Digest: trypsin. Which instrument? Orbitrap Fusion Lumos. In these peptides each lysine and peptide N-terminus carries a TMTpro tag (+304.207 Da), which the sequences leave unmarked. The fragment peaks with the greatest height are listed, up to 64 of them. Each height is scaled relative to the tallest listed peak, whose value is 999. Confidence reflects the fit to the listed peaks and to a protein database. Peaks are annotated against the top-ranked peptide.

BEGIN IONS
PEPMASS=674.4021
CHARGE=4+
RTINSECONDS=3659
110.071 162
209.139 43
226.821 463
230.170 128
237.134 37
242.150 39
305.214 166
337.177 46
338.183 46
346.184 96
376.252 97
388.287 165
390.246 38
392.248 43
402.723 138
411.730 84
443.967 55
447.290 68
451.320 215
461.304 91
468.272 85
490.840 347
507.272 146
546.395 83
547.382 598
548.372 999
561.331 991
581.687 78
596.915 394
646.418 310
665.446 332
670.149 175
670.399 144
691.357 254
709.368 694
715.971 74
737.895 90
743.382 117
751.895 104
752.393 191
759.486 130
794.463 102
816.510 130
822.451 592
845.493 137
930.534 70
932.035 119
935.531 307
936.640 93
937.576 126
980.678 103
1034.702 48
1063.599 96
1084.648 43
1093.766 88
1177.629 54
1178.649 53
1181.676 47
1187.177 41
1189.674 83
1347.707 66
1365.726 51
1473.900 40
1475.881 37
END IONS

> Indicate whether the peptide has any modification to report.
No, none to report.

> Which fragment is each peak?
451.320 (y1); 548.372 (y2); 980.678 (y3); 490.840 (y3²⁺); 1093.766 (y4); 547.382 (y4²⁺); 596.915 (y5²⁺); 665.446 (y6²⁺); 443.967 (y6³⁺); 715.971 (y7²⁺); 759.486 (y8²⁺); 816.510 (y9²⁺); 392.248 (b1); 507.272 (b2); 709.368 (b4); 822.451 (b5); 935.531 (b6); 1063.599 (b7); 1177.629 (b8); 1365.726 (b10); 751.895 (b11²⁺); 691.357 (b4-H2O); 1347.707 (b10-H2O); 743.382 (b11-NH3²⁺); 794.463 (a5); 670.149 (precursor-NH3⁴⁺); 209.139 (internal HV-CO); 237.134 (internal HV); 242.150 (internal LQ); 338.183 (internal THV); 546.395 (internal IK); 110.071 (imm. H); 305.214 (whole tag); 670.399 (precursor-NH3⁴⁺ 13C)

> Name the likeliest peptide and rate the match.
SDTTILQNSTHVIKPK 99%

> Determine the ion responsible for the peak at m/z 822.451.
The annotation at m/z 822.451 is b5, which stands for the first 5 residues (SDTTI), charge 1+.

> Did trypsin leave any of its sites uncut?
None.

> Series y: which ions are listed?
y1, y2, y3, y4, y5, y6, y7, y8 and y9.